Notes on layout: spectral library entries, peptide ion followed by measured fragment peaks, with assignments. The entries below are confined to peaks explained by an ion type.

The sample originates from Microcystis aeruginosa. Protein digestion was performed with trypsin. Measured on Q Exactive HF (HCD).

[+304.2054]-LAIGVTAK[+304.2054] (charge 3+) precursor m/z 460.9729
* 240.135,6 [internal GVT-H2O]
* 258.144,5 [internal GVT]
* 390.297,10 [a1]
* 418.293,76 [b1]
* 451.315,100 [y1]
* 489.331,65 [b2]
* 522.352,19 [y2]
* 602.415,10 [b3]
* 623.397,11 [y3]
* 659.437,27 [b4]
Probability correct: 0.99

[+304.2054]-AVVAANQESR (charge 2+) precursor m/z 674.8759
* 112.087,17 [immonium R-NH3]
* 158.092,26 [y1-NH3]
* 175.119,90 [y1]
* 262.151,45 [y2]
* 348.254,12 [a1]
* 376.246,100 [b1]
* 475.316,39 [b2]
* 574.388,15 [b3]
* 645.426,11 [b4]
* 666.367,39 [precursor-NH3^2]
* 704.335,13 [y6]
* 775.370,29 [y7]
* 874.437,40 [y8]
* 973.507,44 [y9]
Probability correct: 0.99

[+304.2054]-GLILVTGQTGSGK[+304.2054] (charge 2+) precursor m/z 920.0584
* 305.209,30 [intact tag]
* 362.231,67 [b1]
* 447.320,41 [a2]
* 451.315,48 [y1]
* 475.315,100 [b2]
* 508.338,16 [y2]
* 560.404,21 [a3]
* 588.399,89 [b3]
* 595.369,7 [y3]
* 652.390,16 [y4]
* 673.488,7 [a4]
* 701.483,69 [b4]
* 753.436,15 [y5]
* 800.550,34 [b5]
* 938.516,18 [y7]
* 1039.564,24 [y8]
* 1086.676,5 [b8]
* 1138.634,15 [y9]
* 1251.717,13 [y10]
Probability correct: 0.99

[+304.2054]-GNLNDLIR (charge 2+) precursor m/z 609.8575
* 158.090,13 [y1-NH3]
* 175.119,100 [y1]
* 271.176,12 [y2-NH3]
* 288.203,12 [y2]
* 305.209,20 [intact tag]
* 343.158,11 [internal LND]
* 362.230,17 [b1]
* 401.286,72 [y3]
* 420.235,19 [y7-H2O^2]
* 476.274,25 [b2]
* 561.365,8 [a3]
* 589.356,11 [b3]
* 743.442,10 [y6]
* 818.426,48 [b5]
* 857.483,10 [y7]
* 914.503,80 [b6-NH3]
* 931.508,14 [b6]
Probability correct: 0.98

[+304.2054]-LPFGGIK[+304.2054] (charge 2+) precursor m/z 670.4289
* 302.150,3 [internal PFG]
* 305.209,34 [intact tag]
* 359.170,9 [internal PFGG]
* 390.298,25 [a1]
* 418.293,100 [b1]
* 451.315,42 [y1]
* 472.254,6 [internal PFGGI]
* 564.396,3 [y2]
* 621.417,5 [y3]
* 678.443,15 [y4]
* 776.452,4 [b5]
* 825.511,6 [y5]
* 922.562,38 [y6]
Probability correct: 0.98